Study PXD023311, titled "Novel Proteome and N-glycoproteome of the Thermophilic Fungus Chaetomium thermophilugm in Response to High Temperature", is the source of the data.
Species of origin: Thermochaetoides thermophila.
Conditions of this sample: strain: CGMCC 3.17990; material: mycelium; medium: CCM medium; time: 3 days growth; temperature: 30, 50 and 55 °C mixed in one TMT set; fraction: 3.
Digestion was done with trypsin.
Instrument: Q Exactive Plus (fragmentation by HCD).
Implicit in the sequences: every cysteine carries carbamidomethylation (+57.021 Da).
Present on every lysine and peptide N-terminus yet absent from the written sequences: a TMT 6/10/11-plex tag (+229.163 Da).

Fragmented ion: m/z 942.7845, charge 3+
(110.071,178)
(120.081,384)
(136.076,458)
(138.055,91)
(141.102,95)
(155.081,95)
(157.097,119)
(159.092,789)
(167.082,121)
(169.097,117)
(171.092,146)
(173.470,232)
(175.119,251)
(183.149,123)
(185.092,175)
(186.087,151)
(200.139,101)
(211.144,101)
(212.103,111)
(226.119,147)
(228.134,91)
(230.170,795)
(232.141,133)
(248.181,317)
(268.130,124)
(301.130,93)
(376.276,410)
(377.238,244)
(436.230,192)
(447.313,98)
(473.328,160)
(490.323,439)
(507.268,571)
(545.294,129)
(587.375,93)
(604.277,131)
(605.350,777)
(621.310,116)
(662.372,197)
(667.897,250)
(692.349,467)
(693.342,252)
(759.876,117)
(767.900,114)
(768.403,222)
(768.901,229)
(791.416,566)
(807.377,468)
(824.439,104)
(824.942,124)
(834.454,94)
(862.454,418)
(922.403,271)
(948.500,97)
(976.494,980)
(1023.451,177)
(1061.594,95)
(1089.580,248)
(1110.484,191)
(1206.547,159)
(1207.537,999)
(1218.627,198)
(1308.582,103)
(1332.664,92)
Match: FIN[+0.9840]GEANIENWTPSTN[+0.9840]DANAGFGR - 99%
Molecular formula: C120[13C]4H181N32[15N]O43
Monoisotopic mass: 2825.3096 Da
Explained intensity: 70%
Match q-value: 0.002
Order taken from the database: G21-F22
Peak identities:
(110.071,178) (n/a)
(120.081,384) (imm F)
(136.076,458) (n/a)
(138.055,91) (n/a)
(141.102,95) (n/a)
(155.081,95) (n/a)
(157.097,119) (internal PS-CO)
(159.092,789) (imm W)
(167.082,121) (internal PS-H2O)
(169.097,117) (n/a)
(171.092,146) (n/a)
(173.470,232) (n/a)
(175.119,251) (y1)
(183.149,123) (n/a)
(185.092,175) (internal PS)
(186.087,151) (internal AN)
(200.139,101) (internal NI-CO)
(211.144,101) (n/a)
(212.103,111) (n/a)
(226.119,147) (n/a)
(228.134,91) (internal NI)
(230.170,795) (whole tag)
(232.141,133) (y2)
(248.181,317) (n/a)
(268.130,124) (n/a)
(301.130,93) (internal NW)
(376.276,410) (n/a)
(377.238,244) (b1)
(436.230,192) (y4)
(447.313,98) (n/a)
(473.328,160) (n/a)
(490.323,439) (b2)
(507.268,571) (y5)
(545.294,129) (n/a)
(587.375,93) (n/a)
(604.277,131) (y12++)
(605.350,777) (b3)
(621.310,116) (y6)
(662.372,197) (b4)
(667.897,250) (n/a)
(692.349,467) (y7)
(693.342,252) (n/a)
(759.876,117) (n/a)
(767.900,114) (n/a)
(768.403,222) (n/a)
(768.901,229) (n/a)
(791.416,566) (b5)
(807.377,468) (y8)
(824.439,104) (n/a)
(824.942,124) (n/a)
(834.454,94) (a6)
(862.454,418) (b6)
(922.403,271) (y9)
(948.500,97) (a7)
(976.494,980) (b7)
(1023.451,177) (y10)
(1061.594,95) (n/a)
(1089.580,248) (b8)
(1110.484,191) (y11)
(1206.547,159) (n/a)
(1207.537,999) (y12)
(1218.627,198) (b9)
(1308.582,103) (y13)
(1332.664,92) (b10)